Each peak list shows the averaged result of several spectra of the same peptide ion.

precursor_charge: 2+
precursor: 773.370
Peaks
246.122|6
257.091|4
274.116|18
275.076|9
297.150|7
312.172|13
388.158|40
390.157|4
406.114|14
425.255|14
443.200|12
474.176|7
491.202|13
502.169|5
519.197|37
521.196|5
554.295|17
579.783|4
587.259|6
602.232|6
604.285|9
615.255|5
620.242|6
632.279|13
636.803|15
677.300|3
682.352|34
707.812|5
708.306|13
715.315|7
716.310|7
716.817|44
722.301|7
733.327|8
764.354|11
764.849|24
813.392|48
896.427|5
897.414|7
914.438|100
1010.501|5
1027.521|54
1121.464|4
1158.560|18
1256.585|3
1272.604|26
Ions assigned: y2 +HR 312.17, y3 +L 425.26, y4 +E 554.30, y5 +Q 682.35, y6 +M 813.39, y7 +T 914.44, y8 +L 1027.52, y9 +M 1158.56, y9 2+ 579.78, y10 +N 1272.60, y10 2+ 636.80, y11 2+ +C(cam) 716.82, b2 +IC(cam) 274.12, b3 +N 388.16, b4 +M 519.20, b5 +L 632.28, b6 +T 733.33, b9 +MQE 1121.46, y7-H2O 896.43, y7-NH3 897.41, y8-NH3 1010.50, y11-H2O 2+ 707.81, y11-NH3 2+ 708.31, b4-NH3 502.17, b5-NH3 615.26, b6-H2O 715.32, b11-H2O 2+ 677.30, a2 246.12, a4 491.20, a5 604.29, precursor-H2O 2+ 764.35, precursor-NH3 2+ 764.85, int C(cam)N 275.08, int C(cam)NM 406.11, b6-H2O iso1 716.31
Leading candidate: IC(cam)NMLTMQELHR (0.99)
Chemical formula: C63H108N20O19S3
Share of listed intensity explained: 91%
Cleavages seen: 10 of 11
Order not fixed by the main ion series: H11-R12

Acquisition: The sample is from Zea mays. Method used for fragmentation: CID.